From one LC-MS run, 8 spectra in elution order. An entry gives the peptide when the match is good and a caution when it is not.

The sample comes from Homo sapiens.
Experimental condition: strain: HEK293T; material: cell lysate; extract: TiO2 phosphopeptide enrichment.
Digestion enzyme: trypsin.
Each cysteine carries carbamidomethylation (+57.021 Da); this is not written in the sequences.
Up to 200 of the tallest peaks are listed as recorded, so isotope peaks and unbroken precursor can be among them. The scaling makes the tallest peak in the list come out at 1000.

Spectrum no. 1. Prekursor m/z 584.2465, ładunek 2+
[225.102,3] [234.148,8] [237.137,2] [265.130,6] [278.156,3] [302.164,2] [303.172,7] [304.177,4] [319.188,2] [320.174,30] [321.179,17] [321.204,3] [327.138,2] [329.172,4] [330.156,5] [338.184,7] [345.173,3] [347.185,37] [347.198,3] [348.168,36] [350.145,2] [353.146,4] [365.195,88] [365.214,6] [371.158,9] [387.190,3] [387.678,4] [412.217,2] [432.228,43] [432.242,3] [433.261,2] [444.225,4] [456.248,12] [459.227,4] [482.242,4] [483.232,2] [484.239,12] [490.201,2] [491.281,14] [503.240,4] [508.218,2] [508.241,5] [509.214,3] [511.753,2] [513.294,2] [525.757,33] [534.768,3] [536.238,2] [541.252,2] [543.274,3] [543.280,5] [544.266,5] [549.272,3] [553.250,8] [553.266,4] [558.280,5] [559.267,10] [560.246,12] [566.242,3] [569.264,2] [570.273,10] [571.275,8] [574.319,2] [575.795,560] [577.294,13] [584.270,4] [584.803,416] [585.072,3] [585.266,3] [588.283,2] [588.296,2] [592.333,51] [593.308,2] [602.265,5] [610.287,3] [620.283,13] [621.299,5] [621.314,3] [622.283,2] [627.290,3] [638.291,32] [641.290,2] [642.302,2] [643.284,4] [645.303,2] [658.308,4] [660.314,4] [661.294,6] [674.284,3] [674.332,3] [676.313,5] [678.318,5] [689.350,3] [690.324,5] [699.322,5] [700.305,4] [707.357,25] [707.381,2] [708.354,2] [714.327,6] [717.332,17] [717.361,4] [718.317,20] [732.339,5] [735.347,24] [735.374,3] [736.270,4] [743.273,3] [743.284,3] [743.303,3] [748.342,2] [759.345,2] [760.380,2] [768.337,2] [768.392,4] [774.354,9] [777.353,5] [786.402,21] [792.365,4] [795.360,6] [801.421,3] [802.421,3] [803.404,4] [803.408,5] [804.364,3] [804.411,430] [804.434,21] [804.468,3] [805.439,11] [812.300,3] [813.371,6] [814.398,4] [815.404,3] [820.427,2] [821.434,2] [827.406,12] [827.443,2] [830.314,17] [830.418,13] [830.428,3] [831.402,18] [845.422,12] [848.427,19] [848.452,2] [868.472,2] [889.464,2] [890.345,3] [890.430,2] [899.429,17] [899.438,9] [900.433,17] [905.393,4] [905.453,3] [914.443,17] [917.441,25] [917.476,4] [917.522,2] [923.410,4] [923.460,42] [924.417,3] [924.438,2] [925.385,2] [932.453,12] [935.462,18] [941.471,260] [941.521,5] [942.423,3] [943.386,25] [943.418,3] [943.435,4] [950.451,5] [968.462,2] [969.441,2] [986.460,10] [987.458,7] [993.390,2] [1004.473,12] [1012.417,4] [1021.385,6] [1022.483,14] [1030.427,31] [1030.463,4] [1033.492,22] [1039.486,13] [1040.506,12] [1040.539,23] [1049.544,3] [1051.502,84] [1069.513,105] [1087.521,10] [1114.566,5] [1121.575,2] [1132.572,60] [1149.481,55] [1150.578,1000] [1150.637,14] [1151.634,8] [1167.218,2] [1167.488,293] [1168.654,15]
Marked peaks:
y2 +MK: 278.16
y4 +PG: 432.23
y7 +GSS(+79.97): 743.28
y8 +S: 830.31
y9 +L: 943.39
y10 +S: 1030.43
b2 +HS: 225.10
b3 +L: 338.18
b5 +SG: 482.24
b6 +S: 569.26
b7 +S(+79.97): 736.27
b9 +PG: 890.35
b10 +M: 1021.39
y6-H3PO4: 588.28
y7-H3PO4: 645.30
y8-H3PO4: 732.34
y8-H2O: 812.30
y9-H3PO4: 845.42
y9-H2O: 925.39
y10-H3PO4: 932.45
y10-H2O: 1012.42
b3-H2O: 320.17
b7-H3PO4: 638.29
b8-H3PO4: 735.35
b9-H3PO4: 792.37
b10-H3PO4: 923.41
a10: 993.39
precursor: 1167.49
b10-H3PO4 13C: 924.42
Top candidate: HSLSGSS(+79.97)PGMK [outside chance]; else HSLS(+79.97)GSSPGMK [outside chance]; else HSLSGS(+79.97)SPGMK [outside chance]
Source protein: Serine/arginine repetitive matrix protein 2 (SRRM2, Q9UQ35); Precursor neutral mass: 1166.478 Da

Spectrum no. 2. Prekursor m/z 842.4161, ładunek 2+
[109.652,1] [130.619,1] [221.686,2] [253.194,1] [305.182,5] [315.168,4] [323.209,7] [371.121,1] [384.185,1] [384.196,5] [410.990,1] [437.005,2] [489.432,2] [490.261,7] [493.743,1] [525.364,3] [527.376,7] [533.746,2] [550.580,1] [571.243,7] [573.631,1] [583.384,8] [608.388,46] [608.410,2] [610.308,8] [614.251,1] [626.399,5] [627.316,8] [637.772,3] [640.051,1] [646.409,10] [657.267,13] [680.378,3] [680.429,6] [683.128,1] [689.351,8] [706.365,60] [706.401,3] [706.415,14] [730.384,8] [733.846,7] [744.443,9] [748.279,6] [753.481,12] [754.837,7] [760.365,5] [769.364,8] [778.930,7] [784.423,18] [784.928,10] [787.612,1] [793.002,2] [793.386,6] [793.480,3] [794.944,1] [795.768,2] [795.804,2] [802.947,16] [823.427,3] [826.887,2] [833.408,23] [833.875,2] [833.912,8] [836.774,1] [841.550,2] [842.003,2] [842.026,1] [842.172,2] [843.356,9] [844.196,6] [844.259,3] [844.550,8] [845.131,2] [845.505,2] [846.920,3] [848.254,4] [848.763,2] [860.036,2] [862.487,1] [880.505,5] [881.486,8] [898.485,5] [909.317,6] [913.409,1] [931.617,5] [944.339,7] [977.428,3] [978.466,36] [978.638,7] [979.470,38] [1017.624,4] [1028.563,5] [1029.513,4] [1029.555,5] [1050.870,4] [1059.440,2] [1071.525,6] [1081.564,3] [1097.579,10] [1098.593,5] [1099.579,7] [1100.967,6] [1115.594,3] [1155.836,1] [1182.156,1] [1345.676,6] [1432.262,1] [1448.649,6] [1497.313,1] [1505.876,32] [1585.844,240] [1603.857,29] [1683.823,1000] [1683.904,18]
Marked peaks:
y3 +SAK: 305.18
y9: 978.47
b6: 706.37
b9 +PPK: 1028.56
b13²⁺: 733.85
b14²⁺ +A: 769.36
y9-H3PO4: 880.51
y10-H2O²⁺: 571.24
b6-H3PO4: 608.39
b6-NH3: 689.35
b10-H3PO4: 1097.58
b13-H2O: 1448.65
b14-H2O²⁺: 760.37
precursor-H2O²⁺: 833.41
precursor: 1683.82
precursor-H2O²⁺ 13C: 833.91
y9 13C: 979.47
Top candidate: VAVVRT(+79.97)PPKS(+79.97)PSSAK [uncertain]; else VAVVRT(+79.97)PPKSPSS(+79.97)AK [outside chance]; else VAVVRT(+79.97)PPKSPS(+79.97)SAK [outside chance]
Precursor neutral mass: 1682.818 Da

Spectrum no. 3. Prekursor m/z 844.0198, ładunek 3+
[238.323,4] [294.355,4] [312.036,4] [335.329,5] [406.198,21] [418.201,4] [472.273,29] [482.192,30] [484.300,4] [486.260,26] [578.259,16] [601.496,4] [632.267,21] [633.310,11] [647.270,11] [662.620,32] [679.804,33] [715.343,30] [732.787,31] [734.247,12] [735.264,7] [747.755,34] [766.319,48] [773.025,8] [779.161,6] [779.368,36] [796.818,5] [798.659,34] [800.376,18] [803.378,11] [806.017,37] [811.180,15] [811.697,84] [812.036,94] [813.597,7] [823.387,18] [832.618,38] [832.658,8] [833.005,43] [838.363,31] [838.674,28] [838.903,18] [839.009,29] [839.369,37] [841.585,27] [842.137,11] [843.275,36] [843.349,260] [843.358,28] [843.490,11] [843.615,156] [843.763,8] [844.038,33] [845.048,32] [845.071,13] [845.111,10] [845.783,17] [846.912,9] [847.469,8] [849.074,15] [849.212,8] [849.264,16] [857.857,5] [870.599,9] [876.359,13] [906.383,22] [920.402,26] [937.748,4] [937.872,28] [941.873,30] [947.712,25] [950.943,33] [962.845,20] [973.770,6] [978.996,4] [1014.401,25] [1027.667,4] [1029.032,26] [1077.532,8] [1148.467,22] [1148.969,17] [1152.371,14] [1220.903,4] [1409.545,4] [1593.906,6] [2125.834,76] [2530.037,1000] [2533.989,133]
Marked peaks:
y5: 633.31
y8 +S(+79.97)DV: 1014.40
y20²⁺: 1148.47
b5: 578.26
b10: 1077.53
b12²⁺ +S(+79.97)N: 679.80
b19: 2125.83
y4-H2O: 486.26
y6-NH3: 715.34
b6-NH3: 632.27
b8-H2O: 803.38
precursor: 2530.04
y20²⁺ 13C: 1148.97
Top candidate: FSSQQAATKQS(+79.97)NASS(+79.97)DVEVEEK [outside chance]; else FSSQQAATKQSNAS(+79.97)S(+79.97)DVEVEEK [outside chance]; else FSSQQAAT(+79.97)KQSNASS(+79.97)DVEVEEK [outside chance]
Source protein: PC4 and SFRS1-interacting protein (PSIP1, O75475); Precursor neutral mass: 2529.038 Da

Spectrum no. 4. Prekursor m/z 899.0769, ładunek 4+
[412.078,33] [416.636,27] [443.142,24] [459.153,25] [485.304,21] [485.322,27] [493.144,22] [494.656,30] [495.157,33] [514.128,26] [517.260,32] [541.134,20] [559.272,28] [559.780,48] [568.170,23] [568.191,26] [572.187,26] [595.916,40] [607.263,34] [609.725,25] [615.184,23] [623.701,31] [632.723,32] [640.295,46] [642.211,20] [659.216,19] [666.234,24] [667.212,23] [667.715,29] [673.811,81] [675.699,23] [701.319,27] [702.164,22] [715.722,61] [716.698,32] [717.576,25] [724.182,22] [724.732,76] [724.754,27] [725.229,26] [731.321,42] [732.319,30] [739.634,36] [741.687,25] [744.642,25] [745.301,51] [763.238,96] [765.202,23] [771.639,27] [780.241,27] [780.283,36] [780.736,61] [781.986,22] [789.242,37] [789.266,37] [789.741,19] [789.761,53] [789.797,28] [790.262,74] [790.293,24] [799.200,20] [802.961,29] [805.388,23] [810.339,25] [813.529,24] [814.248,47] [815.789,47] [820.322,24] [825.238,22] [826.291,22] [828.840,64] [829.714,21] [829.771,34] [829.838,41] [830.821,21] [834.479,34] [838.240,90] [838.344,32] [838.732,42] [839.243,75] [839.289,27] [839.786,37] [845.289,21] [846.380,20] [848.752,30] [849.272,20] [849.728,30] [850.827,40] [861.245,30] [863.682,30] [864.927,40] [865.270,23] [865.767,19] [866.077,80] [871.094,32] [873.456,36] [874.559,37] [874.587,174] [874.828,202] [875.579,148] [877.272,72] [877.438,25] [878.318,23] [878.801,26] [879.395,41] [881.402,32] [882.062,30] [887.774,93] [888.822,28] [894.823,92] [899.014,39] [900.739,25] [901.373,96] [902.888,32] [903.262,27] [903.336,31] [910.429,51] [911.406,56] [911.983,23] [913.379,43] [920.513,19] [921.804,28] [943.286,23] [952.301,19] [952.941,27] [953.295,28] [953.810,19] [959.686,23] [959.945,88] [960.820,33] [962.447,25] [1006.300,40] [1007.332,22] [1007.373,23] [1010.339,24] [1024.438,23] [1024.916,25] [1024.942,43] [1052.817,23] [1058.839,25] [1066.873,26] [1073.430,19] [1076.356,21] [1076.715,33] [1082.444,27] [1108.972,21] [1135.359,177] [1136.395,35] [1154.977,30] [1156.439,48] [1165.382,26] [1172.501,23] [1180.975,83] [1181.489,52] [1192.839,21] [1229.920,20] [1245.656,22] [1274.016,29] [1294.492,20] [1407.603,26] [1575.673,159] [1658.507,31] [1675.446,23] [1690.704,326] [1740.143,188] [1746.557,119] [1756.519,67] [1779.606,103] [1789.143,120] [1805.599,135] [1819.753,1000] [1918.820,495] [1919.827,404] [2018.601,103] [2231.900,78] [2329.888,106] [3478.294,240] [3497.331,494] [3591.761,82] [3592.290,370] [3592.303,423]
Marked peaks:
y9²⁺: 559.27
y11²⁺ +ND: 673.81
y12²⁺ +D: 731.32
y13 +N: 1575.67
y14 +D: 1690.70
y15 +E: 1819.75
y15³⁺: 607.26
y16 +V: 1918.82
y17²⁺ +E: 1024.44
y19 +S(+79.97)D: 2329.89
y20³⁺ +E: 820.32
y21²⁺ +E: 1294.49
y26³⁺: 1076.72
y28 +LH: 3478.29
b6: 763.24
b7 +N: 877.27
b8 +E: 1006.30
b9 +E: 1135.36
b9²⁺: 568.19
b13: 1675.45
b13²⁺: 838.24
b14²⁺ +V: 887.77
b15²⁺ +E: 952.30
b16 +D: 2018.60
y15-H2O²⁺: 901.37
y18-NH3²⁺: 1073.43
y19-H3PO4: 2231.90
y19-H2O²⁺: 1156.44
y20-H3PO4²⁺: 1180.98
b8-H2O²⁺: 494.66
b8-NH3²⁺: 495.16
b10-H2O²⁺: 623.70
b11-H3PO4²⁺: 667.21
b12-H3PO4²⁺: 724.73
b12-NH3²⁺: 765.20
b13-H3PO4²⁺: 789.24
b13-NH3²⁺: 829.71
b14-H2O: 1756.52
b15-H3PO4: 1805.60
b15-H2O²⁺: 943.29
b16-H3PO4²⁺: 960.82
a7: 849.27
precursor-H3PO4⁴⁺: 874.59
precursor-NH3⁴⁺: 894.82
internal ES(+79.97)D: 412.08
b11-H3PO4²⁺ 13C: 667.72
b12-H3PO4²⁺ 13C: 725.23
b13-H3PO4²⁺ 13C: 789.74
y17²⁺ 13C: 1024.94
y16 13C: 1919.83
Top candidate: DLHS(+79.97)DDNEEES(+79.97)DEVEDNDNDSEMERPVNR [secure]
PTMs: phosphorylation on S4 and phosphorylation on S11; Elemental formula: C132H203N41O71P2S; Matched intensity: 45%; Source protein: Protein AF-9 (MLLT3, P42568); Precursor neutral mass: 3592.278 Da

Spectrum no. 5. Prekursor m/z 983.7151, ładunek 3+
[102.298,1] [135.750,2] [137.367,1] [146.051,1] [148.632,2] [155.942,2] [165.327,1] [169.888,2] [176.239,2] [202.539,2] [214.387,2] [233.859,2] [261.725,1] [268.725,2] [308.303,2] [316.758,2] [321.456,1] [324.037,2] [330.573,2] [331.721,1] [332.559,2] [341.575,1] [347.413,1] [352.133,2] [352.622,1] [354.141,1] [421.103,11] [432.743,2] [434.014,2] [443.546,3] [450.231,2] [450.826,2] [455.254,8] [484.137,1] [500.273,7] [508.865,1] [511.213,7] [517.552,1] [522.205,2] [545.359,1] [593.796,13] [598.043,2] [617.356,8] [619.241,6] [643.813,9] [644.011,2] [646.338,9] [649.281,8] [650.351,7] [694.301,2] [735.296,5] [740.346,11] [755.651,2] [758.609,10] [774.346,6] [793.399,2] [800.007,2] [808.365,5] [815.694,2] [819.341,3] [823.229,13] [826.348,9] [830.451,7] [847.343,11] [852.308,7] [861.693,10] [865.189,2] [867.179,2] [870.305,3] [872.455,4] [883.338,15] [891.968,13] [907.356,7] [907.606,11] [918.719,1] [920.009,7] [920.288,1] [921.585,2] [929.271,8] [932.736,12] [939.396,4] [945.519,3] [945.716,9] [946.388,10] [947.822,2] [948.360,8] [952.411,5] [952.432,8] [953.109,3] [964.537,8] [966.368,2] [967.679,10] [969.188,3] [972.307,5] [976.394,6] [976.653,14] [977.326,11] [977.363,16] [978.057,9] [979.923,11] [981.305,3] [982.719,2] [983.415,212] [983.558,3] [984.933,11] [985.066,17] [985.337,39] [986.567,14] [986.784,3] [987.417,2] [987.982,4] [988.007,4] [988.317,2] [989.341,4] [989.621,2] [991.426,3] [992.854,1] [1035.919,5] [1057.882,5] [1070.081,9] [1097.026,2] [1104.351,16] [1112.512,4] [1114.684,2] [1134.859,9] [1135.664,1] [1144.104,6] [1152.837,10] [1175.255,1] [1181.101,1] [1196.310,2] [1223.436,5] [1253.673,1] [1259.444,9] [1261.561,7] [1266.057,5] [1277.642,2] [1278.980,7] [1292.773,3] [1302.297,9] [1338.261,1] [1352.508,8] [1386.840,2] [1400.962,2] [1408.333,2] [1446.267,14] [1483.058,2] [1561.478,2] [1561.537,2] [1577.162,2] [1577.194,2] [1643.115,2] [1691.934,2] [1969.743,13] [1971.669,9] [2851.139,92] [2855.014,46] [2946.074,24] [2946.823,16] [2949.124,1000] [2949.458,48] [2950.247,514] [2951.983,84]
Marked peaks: nothing assigned
Top candidate: no confident match
Precursor neutral mass: 2948.123 Da

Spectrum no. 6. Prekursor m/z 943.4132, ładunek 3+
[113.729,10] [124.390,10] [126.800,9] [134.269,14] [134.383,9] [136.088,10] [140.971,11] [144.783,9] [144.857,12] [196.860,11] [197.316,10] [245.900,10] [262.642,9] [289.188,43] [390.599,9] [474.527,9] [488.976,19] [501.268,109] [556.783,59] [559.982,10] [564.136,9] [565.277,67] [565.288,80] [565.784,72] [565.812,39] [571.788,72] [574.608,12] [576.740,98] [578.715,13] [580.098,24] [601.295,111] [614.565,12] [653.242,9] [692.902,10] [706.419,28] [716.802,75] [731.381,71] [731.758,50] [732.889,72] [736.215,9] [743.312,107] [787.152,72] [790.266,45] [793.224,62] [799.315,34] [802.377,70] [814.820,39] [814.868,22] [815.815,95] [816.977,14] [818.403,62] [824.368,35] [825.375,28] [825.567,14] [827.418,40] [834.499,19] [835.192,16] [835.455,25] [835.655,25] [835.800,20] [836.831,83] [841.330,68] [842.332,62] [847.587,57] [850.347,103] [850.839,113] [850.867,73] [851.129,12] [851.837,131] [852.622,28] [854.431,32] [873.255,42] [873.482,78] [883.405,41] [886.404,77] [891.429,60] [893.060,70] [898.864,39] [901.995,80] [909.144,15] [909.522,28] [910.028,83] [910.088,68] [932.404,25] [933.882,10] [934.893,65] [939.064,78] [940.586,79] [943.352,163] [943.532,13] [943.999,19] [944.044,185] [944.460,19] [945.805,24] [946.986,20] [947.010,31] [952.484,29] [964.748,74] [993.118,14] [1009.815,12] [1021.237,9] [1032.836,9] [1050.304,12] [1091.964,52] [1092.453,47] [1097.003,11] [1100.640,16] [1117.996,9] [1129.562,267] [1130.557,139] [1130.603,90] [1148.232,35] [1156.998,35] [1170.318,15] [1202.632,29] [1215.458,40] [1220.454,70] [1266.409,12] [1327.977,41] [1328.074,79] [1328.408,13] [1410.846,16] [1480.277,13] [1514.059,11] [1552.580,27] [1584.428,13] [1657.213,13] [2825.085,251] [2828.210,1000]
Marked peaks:
y6: 731.38
y7 +S: 818.40
y10 +PVD: 1129.56
y10²⁺: 565.29
y20²⁺: 1157.00
b14²⁺: 814.82
b15²⁺ +A: 850.35
b16²⁺ +P: 898.86
y16-H3PO4²⁺: 886.40
b8-H2O: 854.43
b15-H2O²⁺: 841.33
precursor: 2828.21
y10 13C: 1130.56
Top candidate: KQSATNLESEEDS(+79.97)EAPVDSTLNNNR [uncertain]; else KQSATNLES(+79.97)EEDSEAPVDSTLNNNR [outside chance]; else KQSAT(+79.97)NLESEEDSEAPVDSTLNNNR [outside chance]; else KQS(+79.97)ATNLESEEDSEAPVDSTLNNNR [outside chance]
Source protein: Glutamine and serine-rich protein 1 (QSER1, Q2KHR3); Precursor neutral mass: 2827.218 Da

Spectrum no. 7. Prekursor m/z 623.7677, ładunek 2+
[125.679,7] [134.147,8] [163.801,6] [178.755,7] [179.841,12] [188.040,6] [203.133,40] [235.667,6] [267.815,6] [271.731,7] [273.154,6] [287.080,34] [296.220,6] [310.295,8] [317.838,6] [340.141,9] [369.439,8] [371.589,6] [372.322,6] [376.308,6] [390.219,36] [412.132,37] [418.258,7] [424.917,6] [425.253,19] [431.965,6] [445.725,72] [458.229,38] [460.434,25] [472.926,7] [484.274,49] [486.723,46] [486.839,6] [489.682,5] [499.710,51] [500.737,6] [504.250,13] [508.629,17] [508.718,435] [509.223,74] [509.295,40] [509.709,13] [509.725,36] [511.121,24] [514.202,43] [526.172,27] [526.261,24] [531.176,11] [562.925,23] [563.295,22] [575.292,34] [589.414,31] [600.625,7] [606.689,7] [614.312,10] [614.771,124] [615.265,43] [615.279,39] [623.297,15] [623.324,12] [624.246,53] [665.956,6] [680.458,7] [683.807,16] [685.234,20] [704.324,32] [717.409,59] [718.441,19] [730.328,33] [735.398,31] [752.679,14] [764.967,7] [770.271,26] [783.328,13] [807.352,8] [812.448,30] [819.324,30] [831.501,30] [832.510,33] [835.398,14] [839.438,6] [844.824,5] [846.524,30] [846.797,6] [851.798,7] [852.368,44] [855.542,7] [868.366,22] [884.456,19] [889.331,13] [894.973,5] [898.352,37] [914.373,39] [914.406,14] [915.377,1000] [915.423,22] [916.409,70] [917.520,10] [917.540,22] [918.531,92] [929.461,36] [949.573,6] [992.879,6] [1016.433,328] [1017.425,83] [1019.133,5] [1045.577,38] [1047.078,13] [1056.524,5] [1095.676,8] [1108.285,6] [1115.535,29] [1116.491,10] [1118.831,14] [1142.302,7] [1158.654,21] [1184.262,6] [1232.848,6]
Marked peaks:
y3 +GWK: 390.22
y4 +N: 504.25
y5 +A: 575.29
y7 +PY(+79.97): 915.38
y8 +T: 1016.43
y8²⁺: 508.72
y7-NH3: 898.35
y8-H2O²⁺: 499.71
precursor-H2O²⁺: 614.77
precursor-NH3²⁺: 615.27
internal PY(+79.97)AN: 526.17
y8²⁺ 13C: 509.22
y8²⁺ 13C2: 509.73
Top candidate: MVTPY(+79.97)ANGWK [probable]
PTMs: phosphorylation on Y5; Elemental formula: C54H80N13O17PS; Matched intensity: 52%; Source protein: RNA binding protein fox-1 homolog 2 (RBFOX2, O43251); Precursor neutral mass: 1245.521 Da

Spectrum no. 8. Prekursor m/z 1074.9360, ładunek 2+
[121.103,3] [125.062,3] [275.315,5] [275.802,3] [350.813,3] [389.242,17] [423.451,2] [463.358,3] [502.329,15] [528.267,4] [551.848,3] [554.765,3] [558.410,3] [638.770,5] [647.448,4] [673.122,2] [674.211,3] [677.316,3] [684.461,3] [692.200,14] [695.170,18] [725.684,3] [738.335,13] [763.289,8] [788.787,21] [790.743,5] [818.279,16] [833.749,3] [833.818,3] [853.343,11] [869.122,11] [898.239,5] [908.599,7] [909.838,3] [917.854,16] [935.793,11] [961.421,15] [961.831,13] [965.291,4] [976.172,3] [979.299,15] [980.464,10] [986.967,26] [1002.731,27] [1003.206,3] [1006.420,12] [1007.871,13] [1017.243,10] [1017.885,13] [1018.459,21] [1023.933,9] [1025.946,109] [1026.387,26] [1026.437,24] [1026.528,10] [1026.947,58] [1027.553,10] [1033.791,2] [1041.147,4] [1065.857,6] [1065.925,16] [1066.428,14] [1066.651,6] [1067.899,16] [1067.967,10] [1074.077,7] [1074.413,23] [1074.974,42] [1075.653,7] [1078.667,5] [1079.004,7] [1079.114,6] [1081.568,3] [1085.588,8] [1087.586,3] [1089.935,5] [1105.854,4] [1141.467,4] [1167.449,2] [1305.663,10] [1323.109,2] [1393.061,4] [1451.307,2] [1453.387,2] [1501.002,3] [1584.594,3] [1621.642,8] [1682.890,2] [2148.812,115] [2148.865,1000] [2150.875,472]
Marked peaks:
y3 +IEK: 389.24
y4 +I: 502.33
y7 +S(+79.97)YE: 961.42
y14²⁺: 909.84
b7: 853.34
y8-H3PO4: 1026.53
precursor-H3PO4²⁺: 1025.95
precursor-H2O²⁺: 1065.93
precursor: 2148.87
precursor-H2O²⁺ 13C: 1066.43
Top candidate: TTKT(+79.97)PEDGDYS(+79.97)YEIIEK [outside chance]; else TTKT(+79.97)PEDGDYSY(+79.97)EIIEK [outside chance]; else T(+79.97)TKTPEDGDYS(+79.97)YEIIEK [outside chance]; else TT(+79.97)KTPEDGDYS(+79.97)YEIIEK [outside chance]
Precursor neutral mass: 2147.857 Da